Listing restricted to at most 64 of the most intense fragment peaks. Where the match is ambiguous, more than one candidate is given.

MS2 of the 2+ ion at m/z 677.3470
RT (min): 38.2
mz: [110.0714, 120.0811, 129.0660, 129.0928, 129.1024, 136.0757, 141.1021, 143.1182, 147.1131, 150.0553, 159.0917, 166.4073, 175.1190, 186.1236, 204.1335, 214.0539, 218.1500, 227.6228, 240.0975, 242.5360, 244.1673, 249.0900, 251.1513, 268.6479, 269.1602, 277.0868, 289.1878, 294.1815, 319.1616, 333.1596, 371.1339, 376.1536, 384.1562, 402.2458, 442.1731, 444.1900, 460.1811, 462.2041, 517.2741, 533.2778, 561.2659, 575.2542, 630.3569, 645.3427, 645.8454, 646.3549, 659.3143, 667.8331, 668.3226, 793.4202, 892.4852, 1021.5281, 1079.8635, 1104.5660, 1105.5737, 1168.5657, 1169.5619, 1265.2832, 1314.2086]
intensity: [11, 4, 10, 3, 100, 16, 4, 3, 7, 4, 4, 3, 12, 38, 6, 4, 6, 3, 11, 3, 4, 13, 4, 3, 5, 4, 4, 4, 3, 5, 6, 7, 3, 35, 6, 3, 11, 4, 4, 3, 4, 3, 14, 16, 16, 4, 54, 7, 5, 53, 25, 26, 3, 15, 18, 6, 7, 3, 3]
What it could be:
1. GKM[+15.9949]EVYLDGGIR | 99%
PTMs: oxidation on M3 | Molecular formula: C58H96N16O19S | Calculated monoisotopic mass: 1352.6758 Da | Mass error: +2.7 ppm | Intensity explained: 50% | Bond coverage: 8 of 11 | From protein: FMN hydroxy acid dehydrogenase domain-containing protein (HAO2, A0ABI8A0E3) | Position in protein: 272-283 | Protein's organism: Felis catus | Neutral mass: 1352.679 Da | Order not shown by the fragments: G1-K2, G9-I11
Fragment matches:
y7: 793.4202
b2: 186.1236
y4: 402.2458
y9: 1021.5281
y8: 892.4852
y10-64 isotope: 1105.5737
imm. Y: 136.0757
precursor-64(2+) isotope: 645.8454
precursor-64(2+): 645.3427
y10-64: 1104.5660
y6: 630.3569
y1: 175.1190
internal M[+15.9949]EV: 376.1536
y10 isotope: 1169.5619
y10: 1168.5657
b3: 333.1596
b3-64: 269.1602
y5: 517.2741
b4: 462.2041
b5: 561.2659
b4-18: 444.1900
a5: 533.2778

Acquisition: The sample comes from Felis catus. Sample conditions: strain: domestic short hair; material: kidney; health: AA amyloidosis with renal failure; setting: animal shelter. The digest was prepared with trypsin. Fragmentation by HCD; spectra measured on Q Exactive.